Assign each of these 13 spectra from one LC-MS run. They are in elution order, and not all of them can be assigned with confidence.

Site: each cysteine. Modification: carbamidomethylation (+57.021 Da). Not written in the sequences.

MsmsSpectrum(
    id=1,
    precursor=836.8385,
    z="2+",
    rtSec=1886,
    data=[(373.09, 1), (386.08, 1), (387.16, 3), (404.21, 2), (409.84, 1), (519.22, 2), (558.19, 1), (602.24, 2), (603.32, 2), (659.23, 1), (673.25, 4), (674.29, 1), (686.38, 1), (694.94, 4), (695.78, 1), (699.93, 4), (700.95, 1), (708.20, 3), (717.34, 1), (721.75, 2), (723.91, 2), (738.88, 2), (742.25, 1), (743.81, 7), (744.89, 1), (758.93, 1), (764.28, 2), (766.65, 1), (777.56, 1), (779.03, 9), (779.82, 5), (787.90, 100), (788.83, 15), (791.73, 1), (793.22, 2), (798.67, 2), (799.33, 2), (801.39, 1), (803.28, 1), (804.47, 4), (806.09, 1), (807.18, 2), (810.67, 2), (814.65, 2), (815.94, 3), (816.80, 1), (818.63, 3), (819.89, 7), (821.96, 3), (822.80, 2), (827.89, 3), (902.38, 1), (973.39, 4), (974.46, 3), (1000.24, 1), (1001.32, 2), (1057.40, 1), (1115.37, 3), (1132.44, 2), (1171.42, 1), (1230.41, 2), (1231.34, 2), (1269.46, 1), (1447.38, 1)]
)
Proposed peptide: SVAGKDDNADT[Phospho]DQEK 99%
Fragment annotation:
787.90: precursor-H3PO4++
743.81: y13++
673.25: b7+
973.39: b10+
694.94: y13-H3PO4++
708.20: y12++
1115.37: y9+
974.46: b10+ M+1
827.89: precursor-H2O++
387.16: y3-NH3+
1230.41: y10+
602.24: y5-H3PO4+
1132.44: y10-H3PO4+
1231.34: y10+ M+1
1171.42: b12-H3PO4+
902.38: y8-H3PO4+
674.29: b7+ M+1

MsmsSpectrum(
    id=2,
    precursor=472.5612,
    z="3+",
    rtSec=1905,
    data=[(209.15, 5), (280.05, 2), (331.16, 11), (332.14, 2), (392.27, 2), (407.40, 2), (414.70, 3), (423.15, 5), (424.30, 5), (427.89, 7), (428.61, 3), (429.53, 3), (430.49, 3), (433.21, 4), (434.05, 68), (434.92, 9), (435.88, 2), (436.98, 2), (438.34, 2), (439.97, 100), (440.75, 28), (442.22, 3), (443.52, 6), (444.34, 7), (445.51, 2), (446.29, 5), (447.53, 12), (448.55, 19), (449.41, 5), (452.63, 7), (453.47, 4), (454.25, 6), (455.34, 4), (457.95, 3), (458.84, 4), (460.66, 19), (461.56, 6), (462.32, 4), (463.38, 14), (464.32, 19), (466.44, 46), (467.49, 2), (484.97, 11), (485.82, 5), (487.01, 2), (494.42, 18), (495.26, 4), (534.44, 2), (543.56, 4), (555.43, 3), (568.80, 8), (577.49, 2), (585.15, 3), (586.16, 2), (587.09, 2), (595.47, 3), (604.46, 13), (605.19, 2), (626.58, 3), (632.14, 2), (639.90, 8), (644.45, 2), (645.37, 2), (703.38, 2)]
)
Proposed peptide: HAAPAPSAKSS[Phospho]PSK 75%; alternatively HAAPAPSAKS[Phospho]SPSK 20%
The doubt is over which residue is modified.
Fragment annotation, assuming the first:
439.97: precursor-H3PO4+++
466.44: precursor-H2O+++
494.42: b11-H3PO4++
604.46: y12++
484.97: y9++
331.16: y3+
568.80: y11++
209.15: b2+
585.15: y5+
280.05: b3+
703.38: b8+

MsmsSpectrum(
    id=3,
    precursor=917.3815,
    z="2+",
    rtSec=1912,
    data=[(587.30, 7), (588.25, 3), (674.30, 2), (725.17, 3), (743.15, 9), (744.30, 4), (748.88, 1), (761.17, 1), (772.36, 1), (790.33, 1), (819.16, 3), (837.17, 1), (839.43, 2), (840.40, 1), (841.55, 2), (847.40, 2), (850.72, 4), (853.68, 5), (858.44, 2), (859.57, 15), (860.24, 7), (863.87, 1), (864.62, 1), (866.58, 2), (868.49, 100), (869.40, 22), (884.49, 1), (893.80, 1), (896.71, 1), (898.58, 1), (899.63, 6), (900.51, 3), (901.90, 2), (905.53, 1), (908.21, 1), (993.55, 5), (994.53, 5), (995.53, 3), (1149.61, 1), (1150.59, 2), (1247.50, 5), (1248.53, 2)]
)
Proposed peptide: GREEDSS[Phospho]PGPQSQSHR 85%; alternatively something else 15%
Fragment annotation:
868.49: precursor-H3PO4++
587.30: b5+
993.55: y9+
1247.50: y11+
588.25: b5+ M+1
1248.53: y11+ M+1
1149.61: y11-H3PO4+
840.40: b8-H3PO4+

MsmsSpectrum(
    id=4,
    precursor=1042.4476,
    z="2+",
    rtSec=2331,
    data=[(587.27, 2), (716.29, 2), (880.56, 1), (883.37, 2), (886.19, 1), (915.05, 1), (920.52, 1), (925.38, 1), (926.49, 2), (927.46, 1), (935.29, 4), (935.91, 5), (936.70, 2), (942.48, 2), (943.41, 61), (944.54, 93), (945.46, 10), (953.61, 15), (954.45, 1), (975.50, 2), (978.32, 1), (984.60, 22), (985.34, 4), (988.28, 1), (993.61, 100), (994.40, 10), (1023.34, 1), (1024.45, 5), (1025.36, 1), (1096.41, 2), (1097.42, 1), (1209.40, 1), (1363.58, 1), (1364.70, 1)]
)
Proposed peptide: SKEEQELHDIHS[Phospho]T[Phospho]RSK 35%; alternatively SKEEQELHDIHS[Phospho]TRS[Phospho]K 30%; alternatively S[Phospho]KEEQELHDIHSTRS[Phospho]K 10%; alternatively SKEEQELHDIHST[Phospho]RS[Phospho]K 10%; alternatively something else 15%
The doubt is over which residue is modified.
Fragment annotation, assuming the first:
993.61: precursor-H3PO4++
953.61: a8+
935.29: y14++

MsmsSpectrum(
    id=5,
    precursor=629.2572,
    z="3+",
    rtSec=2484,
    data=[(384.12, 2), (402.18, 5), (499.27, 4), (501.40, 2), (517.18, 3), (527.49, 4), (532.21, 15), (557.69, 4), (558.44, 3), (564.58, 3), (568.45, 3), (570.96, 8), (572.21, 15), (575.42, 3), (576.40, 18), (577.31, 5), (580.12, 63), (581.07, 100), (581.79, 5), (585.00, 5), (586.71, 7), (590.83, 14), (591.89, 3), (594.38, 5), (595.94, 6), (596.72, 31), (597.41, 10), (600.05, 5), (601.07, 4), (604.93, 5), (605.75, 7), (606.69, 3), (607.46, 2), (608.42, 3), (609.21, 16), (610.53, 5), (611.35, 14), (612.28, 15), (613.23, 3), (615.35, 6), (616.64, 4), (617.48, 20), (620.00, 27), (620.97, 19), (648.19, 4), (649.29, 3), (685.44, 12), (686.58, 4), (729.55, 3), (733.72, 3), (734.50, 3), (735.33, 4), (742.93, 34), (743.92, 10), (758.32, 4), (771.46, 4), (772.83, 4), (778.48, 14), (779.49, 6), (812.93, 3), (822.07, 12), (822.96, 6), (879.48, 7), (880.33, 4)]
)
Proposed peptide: AGDSADMSPCRS[Phospho]PTTPR 50%; alternatively AGDSADMSPCRSPTT[Phospho]PR 35%; alternatively AGDSADMSPCRSPT[Phospho]TPR 10%
The doubt is over which residue is modified.
Fragment annotation, assuming the first:
742.93: y12++
596.72: precursor-H3PO4+++
620.00: y10++
576.40: y9++
609.21: b12-H3PO4++
778.48: y13++
685.44: y11++
822.07: y14++
402.18: b5+
735.33: b8+
648.19: b7+
517.18: b6+

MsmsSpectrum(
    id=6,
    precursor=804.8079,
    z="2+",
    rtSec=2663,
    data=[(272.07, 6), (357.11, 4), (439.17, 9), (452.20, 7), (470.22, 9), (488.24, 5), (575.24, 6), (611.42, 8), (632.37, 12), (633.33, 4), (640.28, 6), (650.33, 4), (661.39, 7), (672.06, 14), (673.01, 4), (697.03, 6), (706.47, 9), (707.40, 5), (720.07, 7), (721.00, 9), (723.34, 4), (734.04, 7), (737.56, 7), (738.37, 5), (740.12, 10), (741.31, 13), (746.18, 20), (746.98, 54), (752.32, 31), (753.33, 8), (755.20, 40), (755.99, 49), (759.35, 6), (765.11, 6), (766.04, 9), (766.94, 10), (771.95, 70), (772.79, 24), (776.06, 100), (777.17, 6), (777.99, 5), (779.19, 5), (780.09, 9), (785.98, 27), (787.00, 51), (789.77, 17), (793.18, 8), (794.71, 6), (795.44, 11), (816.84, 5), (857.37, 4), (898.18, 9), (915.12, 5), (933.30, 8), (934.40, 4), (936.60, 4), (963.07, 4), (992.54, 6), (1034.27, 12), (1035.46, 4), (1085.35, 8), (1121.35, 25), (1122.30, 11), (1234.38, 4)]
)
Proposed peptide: DTASLSTT[Phospho]PSES[Phospho]PR 55%; alternatively DTASLST[Phospho]TPSES[Phospho]PR 25%; alternatively something else 20%
The doubt is over which residue is modified.
Fragment annotation, assuming the first:
746.98: y13++
755.99: precursor-H3PO4++
752.32: y6+
1121.35: y9+
1034.27: y8+
1122.30: y9+ M+1
439.17: y3+
470.22: y4-H3PO4+ or b5-H2O+
753.33: y6+ M+1
933.30: y7+
661.39: y11++
272.07: y2+
759.35: b8-H3PO4+
575.24: b6+
488.24: b5+
1035.46: y8+ M+1
1234.38: y10+
857.37: b8+
934.40: y7+ M+1
357.11: b4-H2O+

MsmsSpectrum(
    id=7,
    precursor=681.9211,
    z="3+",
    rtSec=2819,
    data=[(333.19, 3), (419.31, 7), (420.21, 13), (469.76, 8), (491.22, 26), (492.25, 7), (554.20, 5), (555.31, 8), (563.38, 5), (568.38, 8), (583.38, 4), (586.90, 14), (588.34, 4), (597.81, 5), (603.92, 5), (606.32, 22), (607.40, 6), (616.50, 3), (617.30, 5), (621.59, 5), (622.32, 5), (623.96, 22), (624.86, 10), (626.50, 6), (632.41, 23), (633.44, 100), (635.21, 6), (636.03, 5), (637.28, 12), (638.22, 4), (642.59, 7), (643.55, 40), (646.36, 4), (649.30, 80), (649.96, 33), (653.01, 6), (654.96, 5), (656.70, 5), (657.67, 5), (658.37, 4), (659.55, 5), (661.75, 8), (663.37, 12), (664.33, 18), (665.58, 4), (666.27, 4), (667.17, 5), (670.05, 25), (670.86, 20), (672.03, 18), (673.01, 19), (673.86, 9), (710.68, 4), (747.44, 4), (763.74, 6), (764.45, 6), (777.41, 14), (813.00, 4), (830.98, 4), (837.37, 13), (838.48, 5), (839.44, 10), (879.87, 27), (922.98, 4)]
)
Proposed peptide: AKS[Phospho]PSSDS[Phospho]WTCADASTGR 60%; alternatively AKSPS[Phospho]SDS[Phospho]WTCADASTGR 10%; alternatively AKS[Phospho]PSS[Phospho]DSWTCADASTGR 5%; alternatively AKSPSS[Phospho]DS[Phospho]WTCADASTGR 5%; alternatively something else 20%
The doubt is over which residue is modified.
Fragment annotation, assuming the first:
649.30: precursor-H3PO4+++
491.22: y5+
606.32: y6+
777.41: b13++
420.21: y4+
837.37: y8+
637.28: y11-H2O++
839.44: y15++
469.76: y9++
555.31: b10-H3PO4++
492.25: y5+ M+1
607.40: y6+ M+1
635.21: b11-H3PO4++
763.74: b14-H3PO4++
838.48: y8+ M+1
646.36: y11++
922.98: y16++
747.44: y13++
333.19: y3+

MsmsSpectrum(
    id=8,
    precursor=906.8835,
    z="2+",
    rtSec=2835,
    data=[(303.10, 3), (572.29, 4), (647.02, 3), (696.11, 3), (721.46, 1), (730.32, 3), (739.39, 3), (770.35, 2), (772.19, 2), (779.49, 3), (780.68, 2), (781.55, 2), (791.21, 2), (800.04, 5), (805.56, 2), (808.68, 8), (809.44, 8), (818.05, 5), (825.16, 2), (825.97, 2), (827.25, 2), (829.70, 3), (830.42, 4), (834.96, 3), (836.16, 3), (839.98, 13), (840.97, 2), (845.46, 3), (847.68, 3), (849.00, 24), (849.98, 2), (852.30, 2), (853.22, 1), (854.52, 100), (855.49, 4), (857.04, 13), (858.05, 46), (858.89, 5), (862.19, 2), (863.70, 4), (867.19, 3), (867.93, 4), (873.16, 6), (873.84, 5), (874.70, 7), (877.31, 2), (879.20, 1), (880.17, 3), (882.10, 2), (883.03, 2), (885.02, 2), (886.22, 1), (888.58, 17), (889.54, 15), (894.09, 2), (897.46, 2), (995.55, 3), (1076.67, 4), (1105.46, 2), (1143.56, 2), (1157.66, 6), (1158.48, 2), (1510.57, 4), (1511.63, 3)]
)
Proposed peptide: GPTS[Phospho]PSTPRIS[Phospho]PGDQR 95%
Fragment annotation:
858.05: precursor-H3PO4++
572.29: y5+
1510.57: b14+
696.11: y12++
730.32: y13-H3PO4++
303.10: y2+
739.39: y6+
779.49: y13++
1511.63: b14+ M+1
1105.46: y9+
852.30: y7+
1143.56: b11-H3PO4+

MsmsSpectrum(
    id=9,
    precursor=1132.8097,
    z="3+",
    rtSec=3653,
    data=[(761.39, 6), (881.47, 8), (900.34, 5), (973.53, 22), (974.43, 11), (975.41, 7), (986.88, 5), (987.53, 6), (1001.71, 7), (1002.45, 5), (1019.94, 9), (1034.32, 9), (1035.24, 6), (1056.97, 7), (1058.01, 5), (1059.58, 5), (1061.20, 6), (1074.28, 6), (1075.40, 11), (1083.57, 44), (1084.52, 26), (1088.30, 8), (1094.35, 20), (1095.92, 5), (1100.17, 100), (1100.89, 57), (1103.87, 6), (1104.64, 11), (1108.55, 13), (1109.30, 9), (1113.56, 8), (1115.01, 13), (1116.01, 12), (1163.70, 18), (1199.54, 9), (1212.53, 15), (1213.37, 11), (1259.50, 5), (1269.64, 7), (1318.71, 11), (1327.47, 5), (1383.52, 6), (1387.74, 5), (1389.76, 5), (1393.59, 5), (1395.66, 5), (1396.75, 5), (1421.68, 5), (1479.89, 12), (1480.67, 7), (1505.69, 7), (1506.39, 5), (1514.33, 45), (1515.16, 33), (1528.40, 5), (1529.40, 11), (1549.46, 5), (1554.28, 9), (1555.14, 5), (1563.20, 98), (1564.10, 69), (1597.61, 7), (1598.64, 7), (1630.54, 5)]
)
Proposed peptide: VQIPVSHPDPEPVSDNEDDS[Phospho]YDEEVHDPR 60%; alternatively VQIPVSHPDPEPVSDNEDDSY[Phospho]DEEVHDPR 25%
The doubt is over which residue is modified.
Fragment annotation, assuming the first:
1100.17: precursor-H3PO4+++
1563.20: b27++
1514.33: b27-H3PO4++
973.53: b9+
1163.70: y20-H3PO4++ or y19++
1212.53: y20++
1115.01: y19-H3PO4++
1479.89: y26-H3PO4++ or y25++
974.43: b9+ M+1
1318.71: y22++
1554.28: b27-H2O++
1199.54: b11+
881.47: y7+
1505.69: b26++
1269.64: y22-H3PO4++
761.39: b7+
1396.75: b13+ M+1
1395.66: b13+
900.34: y14++

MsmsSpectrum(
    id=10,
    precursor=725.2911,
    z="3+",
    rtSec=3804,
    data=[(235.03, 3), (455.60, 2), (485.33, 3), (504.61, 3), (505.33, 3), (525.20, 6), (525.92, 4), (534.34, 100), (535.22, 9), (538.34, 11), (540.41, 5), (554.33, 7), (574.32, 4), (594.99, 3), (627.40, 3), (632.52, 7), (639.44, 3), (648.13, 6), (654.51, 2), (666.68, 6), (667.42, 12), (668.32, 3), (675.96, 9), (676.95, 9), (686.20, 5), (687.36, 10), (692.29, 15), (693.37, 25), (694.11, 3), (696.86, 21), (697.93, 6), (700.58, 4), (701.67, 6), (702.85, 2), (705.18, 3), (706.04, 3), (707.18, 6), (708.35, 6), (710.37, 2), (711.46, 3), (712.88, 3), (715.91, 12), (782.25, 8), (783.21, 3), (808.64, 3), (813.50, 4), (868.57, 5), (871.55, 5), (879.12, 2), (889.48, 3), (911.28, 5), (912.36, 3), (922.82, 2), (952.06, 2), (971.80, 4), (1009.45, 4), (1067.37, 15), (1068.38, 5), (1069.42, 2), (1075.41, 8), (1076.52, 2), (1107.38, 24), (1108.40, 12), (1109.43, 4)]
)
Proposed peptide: ASLS[Phospho]PMDEPVPDSES[Phospho]PVEK 80%; alternatively AS[Phospho]LSPMDEPVPDSES[Phospho]PVEK 15%
The doubt is over which residue is modified.
Fragment annotation, assuming the first:
534.34: y9++
1107.38: b10+
696.86: y12++
1067.37: y9+
1108.40: b10+ M+1
667.42: b6+
782.25: b7+
1068.38: y9+ M+1
911.28: b8+
868.57: y15++
1009.45: b10-H3PO4+
783.21: b7+ M+1
668.32: b6+ M+1
485.33: y9-H3PO4++
912.36: b8+ M+1

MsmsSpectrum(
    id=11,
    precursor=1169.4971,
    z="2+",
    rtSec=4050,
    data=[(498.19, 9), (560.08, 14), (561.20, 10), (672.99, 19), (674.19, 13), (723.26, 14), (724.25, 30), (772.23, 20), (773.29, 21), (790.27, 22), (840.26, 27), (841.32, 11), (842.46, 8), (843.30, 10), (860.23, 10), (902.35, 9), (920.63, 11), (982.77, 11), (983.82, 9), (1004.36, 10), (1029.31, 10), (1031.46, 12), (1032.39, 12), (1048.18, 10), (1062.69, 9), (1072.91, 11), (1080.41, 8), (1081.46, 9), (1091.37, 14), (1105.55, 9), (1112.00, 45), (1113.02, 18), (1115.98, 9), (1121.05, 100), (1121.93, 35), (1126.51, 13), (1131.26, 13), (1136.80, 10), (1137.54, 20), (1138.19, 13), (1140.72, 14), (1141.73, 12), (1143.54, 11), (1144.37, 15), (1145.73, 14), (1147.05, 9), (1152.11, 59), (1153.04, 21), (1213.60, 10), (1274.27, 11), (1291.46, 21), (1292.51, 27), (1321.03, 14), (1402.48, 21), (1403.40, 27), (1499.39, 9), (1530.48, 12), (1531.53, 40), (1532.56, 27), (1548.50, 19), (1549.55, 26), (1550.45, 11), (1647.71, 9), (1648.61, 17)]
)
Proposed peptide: EFGEDLVEQNSSYVQDS[Phospho]PSK 80%; alternatively EFGEDLVEQNSSYVQDSPS[Phospho]K 10%
The doubt is over which residue is modified.
Fragment annotation, assuming the first:
1531.53: y13-NH3+
724.25: y6-NH3+
840.26: y7+
1532.56: y13-NH3+ M+1
1549.55: y14-H3PO4+
790.27: b7+
1402.48: y12-NH3+
1291.46: y11+
772.23: b7-H2O+
1548.50: y13+
1144.37: b10-NH3+
560.08: b5-H2O+
723.26: y6-H2O+
1031.46: y18++
1550.45: y14-H3PO4+ M+1
1143.54: b10-H2O+
841.32: y7+ M+1
1029.31: b9-H2O+
498.19: y4+
1647.71: y14+

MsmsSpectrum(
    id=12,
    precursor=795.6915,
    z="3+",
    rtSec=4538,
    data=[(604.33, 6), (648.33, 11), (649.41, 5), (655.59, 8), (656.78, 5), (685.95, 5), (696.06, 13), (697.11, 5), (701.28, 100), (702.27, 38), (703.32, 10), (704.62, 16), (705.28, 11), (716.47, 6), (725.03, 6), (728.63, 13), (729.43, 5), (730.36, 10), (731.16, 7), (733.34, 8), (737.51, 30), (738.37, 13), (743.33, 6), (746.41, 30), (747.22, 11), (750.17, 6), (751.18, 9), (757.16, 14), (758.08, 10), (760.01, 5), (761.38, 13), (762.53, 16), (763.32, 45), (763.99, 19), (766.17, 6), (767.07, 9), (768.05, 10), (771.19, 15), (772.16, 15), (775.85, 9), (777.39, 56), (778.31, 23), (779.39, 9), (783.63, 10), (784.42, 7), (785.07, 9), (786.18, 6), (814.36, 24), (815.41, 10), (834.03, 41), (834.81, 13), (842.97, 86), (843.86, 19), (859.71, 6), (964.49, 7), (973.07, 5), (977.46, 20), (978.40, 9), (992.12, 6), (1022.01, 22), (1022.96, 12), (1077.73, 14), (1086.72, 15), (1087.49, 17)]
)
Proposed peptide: HS[Phospho]SATESADSIEIYIPEAQTR 25%; alternatively HSS[Phospho]ATESADSIEIYIPEAQTR 25%; alternatively HSSATES[Phospho]ADSIEIYIPEAQTR 20%; alternatively HSSAT[Phospho]ESADSIEIYIPEAQTR 10%; alternatively something else 20%
The doubt is over which residue is modified.
Fragment annotation, assuming the first:
701.28: y6+
842.97: b15++
777.39: b14-H2O++
763.32: precursor-H3PO4+++
834.03: b15-H2O++
702.27: y6+ M+1
737.51: b14-H3PO4++
814.36: y7+
977.46: y8+
648.33: b12++
815.41: y7+ M+1
768.05: y13++
978.40: y8+ M+1
604.33: y5+

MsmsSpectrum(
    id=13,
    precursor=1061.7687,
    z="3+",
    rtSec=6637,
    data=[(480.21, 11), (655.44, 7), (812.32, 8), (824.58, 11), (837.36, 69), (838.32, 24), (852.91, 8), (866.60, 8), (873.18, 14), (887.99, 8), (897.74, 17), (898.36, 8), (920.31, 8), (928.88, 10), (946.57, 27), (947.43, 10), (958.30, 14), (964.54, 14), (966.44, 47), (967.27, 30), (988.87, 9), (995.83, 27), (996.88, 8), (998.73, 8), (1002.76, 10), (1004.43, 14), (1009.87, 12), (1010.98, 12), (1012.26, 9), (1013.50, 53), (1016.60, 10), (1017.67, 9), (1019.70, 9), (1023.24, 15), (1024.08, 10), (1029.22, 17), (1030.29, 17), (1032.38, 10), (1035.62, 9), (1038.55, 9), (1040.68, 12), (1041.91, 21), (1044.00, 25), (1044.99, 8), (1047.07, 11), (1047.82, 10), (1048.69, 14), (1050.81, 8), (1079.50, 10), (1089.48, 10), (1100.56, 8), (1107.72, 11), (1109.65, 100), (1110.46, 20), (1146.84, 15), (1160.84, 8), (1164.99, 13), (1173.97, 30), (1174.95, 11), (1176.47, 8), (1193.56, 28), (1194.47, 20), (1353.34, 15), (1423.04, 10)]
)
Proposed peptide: EALFS[Phospho]DDDDDDEEEDAVNLEPFISAFR 60%; alternatively something else 40%
Fragment annotation:
1109.65: b19++
837.36: y7+
966.44: y8+
967.27: y8+ M+1
1193.56: y10+
995.83: b17++
1044.00: b18-H2O++
838.32: y7+ M+1
1194.47: y10+ M+1
1029.22: precursor-H3PO4+++
1048.69: y18++
1164.99: b20-H2O++
480.21: y4+
1079.50: y9+
1100.56: b19-H2O++
1176.47: y10-NH3+

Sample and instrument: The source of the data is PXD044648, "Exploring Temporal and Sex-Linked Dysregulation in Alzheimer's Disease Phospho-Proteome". The specimen is from Mus musculus. Recorded for this sample: material: hippocampus; time: 9 months of age; extract: TiO2-enriched phosphopeptides. Digestion of the proteins employed trypsin. Spectra were acquired by CID fragmentation; the instrument was LTQ Orbitrap Elite. Fragment m/z values are accurate only to about 0.5.